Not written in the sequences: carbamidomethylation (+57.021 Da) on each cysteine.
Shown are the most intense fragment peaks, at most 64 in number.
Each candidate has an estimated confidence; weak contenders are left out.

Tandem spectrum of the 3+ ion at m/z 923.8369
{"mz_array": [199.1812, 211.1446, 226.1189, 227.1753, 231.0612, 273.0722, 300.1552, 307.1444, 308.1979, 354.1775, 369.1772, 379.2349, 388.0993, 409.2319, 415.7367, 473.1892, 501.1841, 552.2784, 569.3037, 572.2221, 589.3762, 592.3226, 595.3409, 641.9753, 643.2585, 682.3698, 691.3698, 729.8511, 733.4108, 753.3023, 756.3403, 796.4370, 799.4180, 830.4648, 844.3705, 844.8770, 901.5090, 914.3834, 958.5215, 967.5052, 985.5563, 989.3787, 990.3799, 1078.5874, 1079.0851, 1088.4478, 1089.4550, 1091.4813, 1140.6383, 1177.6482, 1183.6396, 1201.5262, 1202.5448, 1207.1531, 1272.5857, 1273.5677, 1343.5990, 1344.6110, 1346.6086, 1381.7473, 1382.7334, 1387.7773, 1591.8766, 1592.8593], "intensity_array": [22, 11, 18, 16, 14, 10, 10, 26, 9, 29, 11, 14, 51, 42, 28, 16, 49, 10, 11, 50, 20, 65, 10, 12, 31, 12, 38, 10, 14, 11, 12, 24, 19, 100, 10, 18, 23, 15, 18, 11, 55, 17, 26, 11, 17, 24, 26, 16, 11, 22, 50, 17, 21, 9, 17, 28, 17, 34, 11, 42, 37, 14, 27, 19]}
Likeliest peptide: LLEGSLGEPAPLPLPTPQQPPAGVPHR isolated at M+1 (prob. 90%)
Modified residues: none | Elemental formula: C126H202N34O36 | Backbone bonds with an ion: 12 of 26 | Protein match: Protein bassoon (Bsn, O88737) | Residues: 519-545 | Taxon: Mus musculus
Annotated peaks:
* 199.1812 = a2
* 211.1446 = PL internal
* 226.1189 = PQ internal
* 227.1753 = b2
* 300.1552 = LEG internal
* 308.1979 = PLP internal
* 354.1775 = PQQ internal
* 379.2349 = PAPL internal
* 409.2319 = y3
* 415.7367 = y8++
* 552.2784 = PTPQQ internal
* 589.3762 = PAPLPL internal
* 592.3226 = y11++
* 595.3409 = b6-H2O
* 682.3698 = y13-H2O++
* 691.3698 = y13++
* 733.4108 = y7
* 796.4370 = y15++
* 799.4180 = b8
* 830.4648 = y8
* 901.5090 = y17++
* 958.5215 = y9
* 967.5052 = b10
* 985.5563 = y19++
* 1078.5874 = y21++
* 1079.0851 = y21++ isotope
* 1177.6482 = b12
* 1183.6396 = y11
* 1207.1531 = y24++
* 1381.7473 = y13
* 1387.7773 = b14
* 1591.8766 = y15

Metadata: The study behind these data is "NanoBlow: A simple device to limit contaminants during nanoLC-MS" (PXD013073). Sample origin: Mus musculus. Experimental condition: material: brain tryptic digest; dose: 100 ng peptide injected. Digested with trypsin. Data were collected with HCD fragmentation on Q Exactive.